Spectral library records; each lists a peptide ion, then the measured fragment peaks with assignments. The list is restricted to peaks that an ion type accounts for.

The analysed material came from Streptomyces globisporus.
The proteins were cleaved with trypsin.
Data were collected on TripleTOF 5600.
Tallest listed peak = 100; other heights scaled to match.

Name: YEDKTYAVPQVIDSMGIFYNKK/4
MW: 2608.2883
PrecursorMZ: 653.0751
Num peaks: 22
70.067 28 imm. P
72.083 68 imm. V
86.099 100 imm. L/I
104.055 41 imm. M
136.077 70 imm. Y
325.189 40 int VPQ
389.245 18 y3
536.241 20 b4
547.283 91 y14(3+)
552.312 40 y4
640.325 14 int PQVIDS
699.355 28 y12-NH3(2+)
699.380 35 y5
707.862 20 y12(2+)
820.435 58 y14(2+)
869.497 27 y7
871.376 66 b7
970.449 49 b8
1087.561 15 y9
1202.590 23 y10
1315.682 19 y11
1414.748 15 y12
Confidence: secure, 99%

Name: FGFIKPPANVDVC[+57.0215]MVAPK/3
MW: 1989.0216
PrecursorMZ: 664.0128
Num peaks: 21
72.083 17 imm. V
84.082 8 imm. K-NH3
86.098 22 imm. L/I
120.083 100 imm. F
129.104 26 y1-H2O
147.114 10 y1
177.105 12 a2
205.099 18 b2
226.157 6 y2-H2O
244.168 23 y2
315.205 16 y3
352.173 18 b3
699.348 21 y13(2+)
705.339 17 y6
763.404 7 y14(2+)
787.450 7 b7
804.415 8 y7
919.445 11 y8
921.992 6 y17(2+)
972.540 16 b9
1397.711 8 y13
Confidence: secure, 99%

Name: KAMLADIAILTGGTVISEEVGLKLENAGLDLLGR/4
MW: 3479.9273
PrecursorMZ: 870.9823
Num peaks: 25
72.081 11 imm. V
84.082 19 imm. K-NH3
86.098 100 imm. L/I
175.121 12 y1
201.123 11 int TV
232.139 7 y2
458.312 21 y4
630.336 7 b6
743.403 10 b7
743.439 24 y7
814.440 45 b8
814.463 55 y8
927.540 48 b9
928.510 31 y9
1040.618 7 b10
1057.560 19 y10
1104.610 8 y21-H2O(2+)
1170.658 40 y11
1298.738 25 y12
1468.861 11 y14
1913.029 15 y18
2026.114 22 y19
2125.178 11 y20
2340.320 14 y23
2441.328 13 y24
Confidence: secure, 99%

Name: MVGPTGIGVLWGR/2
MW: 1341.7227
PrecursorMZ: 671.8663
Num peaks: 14
70.067 33 imm. P
72.082 20 imm. V
86.098 100 imm. L/I
104.055 25 imm. M
159.090 16 imm. W
175.120 40 y1
203.121 75 a2
418.222 20 y3
531.296 17 y4
687.394 54 y6
857.502 59 y8
958.553 23 y9
1055.603 24 y10
1112.616 92 y11
Confidence: secure, 99%

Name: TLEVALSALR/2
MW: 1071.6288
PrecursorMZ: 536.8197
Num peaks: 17
72.081 9 imm. V
86.097 26 imm. L/I
175.122 11 y1
187.145 100 a2
215.140 53 b2
229.119 9 int EV
300.154 4 int EVA
344.181 30 b3
359.239 6 y3
446.269 17 y4
496.273 4 b5-H2O
514.282 4 b5
559.350 23 y5
630.390 56 y6
729.460 38 y7
840.477 7 y8-H2O
858.507 80 y8
Confidence: secure, 99%